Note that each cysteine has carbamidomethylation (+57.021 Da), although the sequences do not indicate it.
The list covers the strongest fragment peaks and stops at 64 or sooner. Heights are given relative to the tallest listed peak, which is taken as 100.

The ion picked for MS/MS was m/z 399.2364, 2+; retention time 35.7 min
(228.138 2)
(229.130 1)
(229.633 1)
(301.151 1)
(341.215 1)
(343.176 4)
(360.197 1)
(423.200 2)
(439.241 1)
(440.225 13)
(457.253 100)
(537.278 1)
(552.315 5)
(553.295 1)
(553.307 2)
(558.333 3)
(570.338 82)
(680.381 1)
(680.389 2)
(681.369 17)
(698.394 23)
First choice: VQIPNAR 0.99
Chemical formula: C34H60N12O10
Calculated mass: 796.4555 Da
Mass error: +3.4 ppm
Intensity explained: 95%
Bond coverage: 5 of 6
Observed mass: 796.458 Da
Residues whose order the peaks leave open: A6-R7
Peaks accounted for:
(228.138 2) b2
(229.130 1) y4^2
(229.633 1) n/a
(301.151 1) n/a
(341.215 1) b3
(343.176 4) y3-NH3
(360.197 1) y3
(423.200 2) n/a
(439.241 1) y4-H2O
(440.225 13) y4-NH3
(457.253 100) y4
(537.278 1) n/a
(552.315 5) b5
(553.295 1) n/a
(553.307 2) y5-NH3
(558.333 3) n/a
(570.338 82) y5
(680.381 1) n/a
(680.389 2) n/a
(681.369 17) y6-NH3
(698.394 23) y6

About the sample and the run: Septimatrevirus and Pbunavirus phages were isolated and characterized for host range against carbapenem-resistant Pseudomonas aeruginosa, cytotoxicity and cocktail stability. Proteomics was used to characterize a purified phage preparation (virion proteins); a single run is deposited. Digest: trypsin. Spectra were acquired on timsTOF HT.